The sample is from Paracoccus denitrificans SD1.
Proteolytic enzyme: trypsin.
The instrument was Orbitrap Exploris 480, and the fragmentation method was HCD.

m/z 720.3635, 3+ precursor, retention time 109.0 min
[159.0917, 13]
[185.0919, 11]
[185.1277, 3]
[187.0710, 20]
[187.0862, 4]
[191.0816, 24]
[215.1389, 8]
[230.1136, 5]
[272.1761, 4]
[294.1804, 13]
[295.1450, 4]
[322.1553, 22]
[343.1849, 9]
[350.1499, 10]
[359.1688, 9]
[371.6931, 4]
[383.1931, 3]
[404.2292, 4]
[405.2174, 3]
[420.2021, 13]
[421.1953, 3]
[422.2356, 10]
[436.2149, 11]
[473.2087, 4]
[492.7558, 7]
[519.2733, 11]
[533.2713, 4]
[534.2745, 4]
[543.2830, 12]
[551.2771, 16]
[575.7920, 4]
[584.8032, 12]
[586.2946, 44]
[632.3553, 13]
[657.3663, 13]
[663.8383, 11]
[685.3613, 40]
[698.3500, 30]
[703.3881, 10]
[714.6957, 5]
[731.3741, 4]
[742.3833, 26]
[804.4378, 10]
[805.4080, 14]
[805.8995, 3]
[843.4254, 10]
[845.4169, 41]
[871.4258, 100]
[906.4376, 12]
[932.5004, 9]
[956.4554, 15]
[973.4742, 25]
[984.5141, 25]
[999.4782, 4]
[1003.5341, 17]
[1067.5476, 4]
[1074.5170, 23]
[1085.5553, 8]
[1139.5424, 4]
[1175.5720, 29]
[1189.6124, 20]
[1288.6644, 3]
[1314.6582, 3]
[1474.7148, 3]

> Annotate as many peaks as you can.
294.18 y2 +FK; 422.24 y3 +Q; 551.28 y4 +E; 698.35 y5 +F; 845.42 y6 +F; 973.47 y7 +Q; 1074.52 y8 +T; 1175.57 y9 +T; 1288.66 y10 +L; 1474.71 y12 +GE; 359.17 b3 +RSD; 473.21 b5 +GG; 586.29 b6 +L; 685.36 b7 +V; 343.18 b7^2; 742.38 b8 +G; 371.69 b8^2; 871.43 b9 +E; 436.21 b9^2; 984.51 b10 +L; 492.76 b10^2; 1085.56 b11 +T; 543.28 b11^2; 1314.66 b13 +TQ; 731.37 b14^2 +F; 404.23 y3-H2O; 405.22 y3-NH3; 533.27 y4-H2O; 956.46 y7-NH3; 1067.55 b11-H2O; 534.27 b11-H2O^2; 584.80 b12-H2O^2; 657.37 a7; 843.43 a9; 714.70 parent-NH3^3; 187.07 internal GE; 215.14 internal LT; 230.11 internal TQ; 295.15 internal FF

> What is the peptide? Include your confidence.
RSDGGLVGELTTQFFEQFK
Probability: 0.99